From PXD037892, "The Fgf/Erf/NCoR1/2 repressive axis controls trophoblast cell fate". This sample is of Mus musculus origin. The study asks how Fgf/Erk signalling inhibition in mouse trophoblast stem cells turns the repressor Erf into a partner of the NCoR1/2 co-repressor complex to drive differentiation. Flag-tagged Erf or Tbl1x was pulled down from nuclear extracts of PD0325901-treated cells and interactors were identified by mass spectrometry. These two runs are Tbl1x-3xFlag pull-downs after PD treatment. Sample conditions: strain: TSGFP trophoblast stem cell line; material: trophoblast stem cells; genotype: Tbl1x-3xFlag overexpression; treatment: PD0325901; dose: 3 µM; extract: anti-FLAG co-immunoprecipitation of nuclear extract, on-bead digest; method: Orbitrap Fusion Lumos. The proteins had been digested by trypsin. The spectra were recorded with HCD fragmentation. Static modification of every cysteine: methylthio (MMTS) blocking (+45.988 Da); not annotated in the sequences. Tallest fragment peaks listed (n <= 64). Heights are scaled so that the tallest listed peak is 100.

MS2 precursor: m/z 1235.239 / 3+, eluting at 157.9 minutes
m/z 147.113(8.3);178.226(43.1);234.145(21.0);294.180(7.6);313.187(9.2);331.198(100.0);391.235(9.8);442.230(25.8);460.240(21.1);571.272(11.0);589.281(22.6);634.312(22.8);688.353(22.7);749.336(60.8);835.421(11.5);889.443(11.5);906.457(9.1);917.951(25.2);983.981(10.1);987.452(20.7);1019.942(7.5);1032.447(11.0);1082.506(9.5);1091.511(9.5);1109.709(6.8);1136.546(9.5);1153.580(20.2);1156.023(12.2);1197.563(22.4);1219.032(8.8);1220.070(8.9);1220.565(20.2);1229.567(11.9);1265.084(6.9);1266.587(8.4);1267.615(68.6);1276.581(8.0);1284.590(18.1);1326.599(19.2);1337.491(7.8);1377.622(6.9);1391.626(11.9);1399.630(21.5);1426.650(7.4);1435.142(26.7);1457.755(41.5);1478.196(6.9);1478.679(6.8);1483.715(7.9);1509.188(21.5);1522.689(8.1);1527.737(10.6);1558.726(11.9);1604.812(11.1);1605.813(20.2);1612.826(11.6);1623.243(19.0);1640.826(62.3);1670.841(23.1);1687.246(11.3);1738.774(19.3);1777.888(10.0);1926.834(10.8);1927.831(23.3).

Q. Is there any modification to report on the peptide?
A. Yes. Modification list: deamidation on N1.

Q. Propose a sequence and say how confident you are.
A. N(+0.98)GSFWRPPPLNPYLHGMSEEQETEAFVEEPSK 0.90

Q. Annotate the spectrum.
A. y1 147.113, y2 234.145, y3 331.198, y4 460.240, y5 589.281, y6 688.353, y7 835.421, y8 906.457, y10 1136.546, y13 1522.689, y15 1738.774, y17 1926.834, y18++ 1032.447, y21++ 1219.032, y26++ 1478.196, b6 749.336, b10 1153.580, b11 1267.615, b11++ 634.312, b13 1527.737, b14 1640.826, b15 1777.888, b15++ 889.443, b16++ 917.951, b19++ 1091.511, b20++ 1156.023, b21++ 1220.070, b22++ 1284.590, b24++ 1399.630, b25++ 1435.142, b29++ 1687.246, y3-H2O 313.187, y4-H2O 442.230, y5-H2O 571.272, b19-H2O++ 1082.506, b23-NH3++ 1326.599, b25-NH3++ 1426.650, a14 1612.826, parent-NH3+++ 1229.567, b21++ isotope 1220.565, y17 isotope 1927.831